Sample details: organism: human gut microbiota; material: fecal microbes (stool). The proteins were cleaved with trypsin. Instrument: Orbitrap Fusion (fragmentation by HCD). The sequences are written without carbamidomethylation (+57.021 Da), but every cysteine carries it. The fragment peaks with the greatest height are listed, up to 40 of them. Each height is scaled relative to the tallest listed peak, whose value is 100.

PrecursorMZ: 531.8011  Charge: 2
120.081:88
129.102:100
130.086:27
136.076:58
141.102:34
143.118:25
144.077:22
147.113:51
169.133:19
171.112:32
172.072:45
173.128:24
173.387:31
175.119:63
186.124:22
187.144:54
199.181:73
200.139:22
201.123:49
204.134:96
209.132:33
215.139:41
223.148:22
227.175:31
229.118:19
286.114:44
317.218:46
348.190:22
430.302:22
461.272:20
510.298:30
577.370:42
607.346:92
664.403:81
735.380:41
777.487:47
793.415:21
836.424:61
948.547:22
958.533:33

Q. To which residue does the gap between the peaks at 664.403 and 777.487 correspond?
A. The match is leucine or isoleucine (L/I): gap 113.084, residue mass 113.084.

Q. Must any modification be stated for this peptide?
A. No, there is none to report.

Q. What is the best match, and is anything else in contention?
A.
- NGNLSFLIGK, confident

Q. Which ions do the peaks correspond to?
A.
  147.113 y1
  204.134 y2
  317.218 y3
  430.302 y4
  577.370 y5
  664.403 y6
  777.487 y7
  948.547 y9
  172.072 b2
  286.114 b3
  129.102 y1-H2O
  130.086 y1-NH3
  186.124 y2-H2O
  144.077 a2
  348.190 internal LSF
  461.272 internal LSFL
  120.081 F immonium

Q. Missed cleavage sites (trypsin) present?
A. It has none.

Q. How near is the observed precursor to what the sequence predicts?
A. The error is +0.7 ppm, given a calculated m/z of 531.8007.

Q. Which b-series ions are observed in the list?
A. b2 and b3.